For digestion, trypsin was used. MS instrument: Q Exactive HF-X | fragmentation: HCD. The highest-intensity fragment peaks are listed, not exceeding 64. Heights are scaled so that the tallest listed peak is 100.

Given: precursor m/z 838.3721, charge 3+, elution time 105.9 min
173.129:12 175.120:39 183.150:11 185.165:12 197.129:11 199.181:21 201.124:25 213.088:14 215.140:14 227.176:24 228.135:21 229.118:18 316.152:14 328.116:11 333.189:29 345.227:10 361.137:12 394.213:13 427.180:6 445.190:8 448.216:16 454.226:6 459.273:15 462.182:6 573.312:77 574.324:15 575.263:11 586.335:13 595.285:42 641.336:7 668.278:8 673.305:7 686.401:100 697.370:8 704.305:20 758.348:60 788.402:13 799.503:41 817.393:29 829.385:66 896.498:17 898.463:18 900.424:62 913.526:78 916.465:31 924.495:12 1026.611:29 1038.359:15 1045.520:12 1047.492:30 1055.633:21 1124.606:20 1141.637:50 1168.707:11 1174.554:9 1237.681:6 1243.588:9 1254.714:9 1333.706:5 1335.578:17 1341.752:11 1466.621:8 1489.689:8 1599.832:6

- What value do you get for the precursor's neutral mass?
  2512.094 Da, i.e. (m/z − 1.00728) × 3.

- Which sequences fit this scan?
  ILAPDMFTESDDMFAAYFDSAR
Conf.: 99%

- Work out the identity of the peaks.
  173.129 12 ?
175.120 39 y1
183.150 11 ?
185.165 12 ?
197.129 11 ?
199.181 21 a2
201.124 25 ?
213.088 14 ?
215.140 14 ?
227.176 24 b2
228.135 21 ?
229.118 18 ?
316.152 14 ?
328.116 11 ?
333.189 29 y3
345.227 10 ?
361.137 12 ?
394.213 13 ?
427.180 6 ?
445.190 8 ?
448.216 16 y4
454.226 6 ?
459.273 15 ?
462.182 6 ?
573.312 77 ?
574.324 15 ?
575.263 11 ?
586.335 13 ?
595.285 42 y5
641.336 7 b6
668.278 8 ?
673.305 7 ?
686.401 100 ?
697.370 8 ?
704.305 20 ?
758.348 60 y6
788.402 13 b7
799.503 41 ?
817.393 29 ?
829.385 66 y7
896.498 17 ?
898.463 18 ?
900.424 62 y8
913.526 78 ?
916.465 31 ?
924.495 12 ?
1026.611 29 ?
1038.359 15 ?
1045.520 12 ?
1047.492 30 y9
1055.633 21 ?
1124.606 20 ?
1141.637 50 ?
1168.707 11 ?
1174.554 9 ?
1237.681 6 ?
1243.588 9 ?
1254.714 9 ?
1333.706 5 ?
1335.578 17 b12
1341.752 11 ?
1466.621 8 b13
1489.689 8 ?
1599.832 6 ?

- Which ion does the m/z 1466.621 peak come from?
  m/z 1466.621 represents b13, namely the first 13 residues (ILAPDMFTESDDM), charge 1+.

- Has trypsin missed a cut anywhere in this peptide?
  Zero.